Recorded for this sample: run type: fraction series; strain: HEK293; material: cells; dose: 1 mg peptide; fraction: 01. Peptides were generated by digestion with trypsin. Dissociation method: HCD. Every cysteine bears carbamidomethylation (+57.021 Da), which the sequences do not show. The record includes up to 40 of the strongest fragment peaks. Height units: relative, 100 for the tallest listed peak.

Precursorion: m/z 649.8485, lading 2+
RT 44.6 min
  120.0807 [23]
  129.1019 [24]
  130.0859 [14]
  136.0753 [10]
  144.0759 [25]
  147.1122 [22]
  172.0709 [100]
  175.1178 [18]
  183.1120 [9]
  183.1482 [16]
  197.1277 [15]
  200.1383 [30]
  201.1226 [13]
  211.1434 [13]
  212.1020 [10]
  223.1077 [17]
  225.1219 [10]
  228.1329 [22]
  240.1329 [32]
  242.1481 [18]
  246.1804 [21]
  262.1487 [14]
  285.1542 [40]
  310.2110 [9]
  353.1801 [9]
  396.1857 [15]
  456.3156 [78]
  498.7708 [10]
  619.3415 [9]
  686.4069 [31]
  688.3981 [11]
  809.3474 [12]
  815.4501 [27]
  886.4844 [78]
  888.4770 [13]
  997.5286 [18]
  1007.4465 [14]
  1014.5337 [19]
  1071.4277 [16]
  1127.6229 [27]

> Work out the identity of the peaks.
y1 at 147.11; y2 at 246.18; y4 at 456.32; y6 at 686.41; y7 at 815.45; y8 at 886.48; y9 at 1014.53; y10 at 1127.62; b1 at 172.07; b2 at 285.15; y1-H2O at 129.10; y1-NH3 at 130.09; y9-H2O^2 at 498.77; b3-NH3 at 396.19; a1 at 144.08; PI-CO internal at 183.15; PI internal at 211.14; LQ internal at 242.15; PIV internal at 310.21

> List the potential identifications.
[+43.0058]-QLQAETEPIVK
Reliability: 0.99

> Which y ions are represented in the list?
y1, y2, y4, y6, y7, y8, y9 and y10.

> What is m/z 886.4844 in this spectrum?
The ion at m/z 886.4844 is y8, corresponding to the last 8 residues (AETEPIVK), charge 1+.